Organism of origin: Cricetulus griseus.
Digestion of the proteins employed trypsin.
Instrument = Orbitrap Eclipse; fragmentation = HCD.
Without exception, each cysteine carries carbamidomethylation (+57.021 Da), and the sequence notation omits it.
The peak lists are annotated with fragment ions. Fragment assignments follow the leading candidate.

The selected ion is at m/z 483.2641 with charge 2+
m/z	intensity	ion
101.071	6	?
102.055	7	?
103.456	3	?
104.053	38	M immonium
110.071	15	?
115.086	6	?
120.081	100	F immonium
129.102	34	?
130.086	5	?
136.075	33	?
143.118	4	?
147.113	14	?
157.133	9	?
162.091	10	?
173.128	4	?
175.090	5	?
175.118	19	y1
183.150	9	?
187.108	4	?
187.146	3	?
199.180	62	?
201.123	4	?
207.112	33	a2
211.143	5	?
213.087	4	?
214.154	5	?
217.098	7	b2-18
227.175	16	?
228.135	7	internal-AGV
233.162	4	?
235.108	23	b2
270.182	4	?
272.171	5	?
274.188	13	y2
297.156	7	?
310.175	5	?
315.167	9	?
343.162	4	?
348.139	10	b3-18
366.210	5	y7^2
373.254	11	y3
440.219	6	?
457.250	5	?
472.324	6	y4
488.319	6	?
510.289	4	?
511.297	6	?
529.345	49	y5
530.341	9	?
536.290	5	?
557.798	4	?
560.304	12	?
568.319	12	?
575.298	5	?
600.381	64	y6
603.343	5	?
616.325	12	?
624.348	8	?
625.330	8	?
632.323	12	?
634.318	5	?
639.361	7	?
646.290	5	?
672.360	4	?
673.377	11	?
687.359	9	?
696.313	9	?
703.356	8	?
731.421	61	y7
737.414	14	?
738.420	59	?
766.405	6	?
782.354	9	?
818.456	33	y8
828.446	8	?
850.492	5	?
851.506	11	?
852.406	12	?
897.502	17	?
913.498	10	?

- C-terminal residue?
  Arginine, R.

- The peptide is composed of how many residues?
  Residue count: 9.

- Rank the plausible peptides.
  {"FSMAGVVVR": 0.99}

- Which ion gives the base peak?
  m/z 120.081 is due to F immonium, that is, the immonium ion of phenylalanine.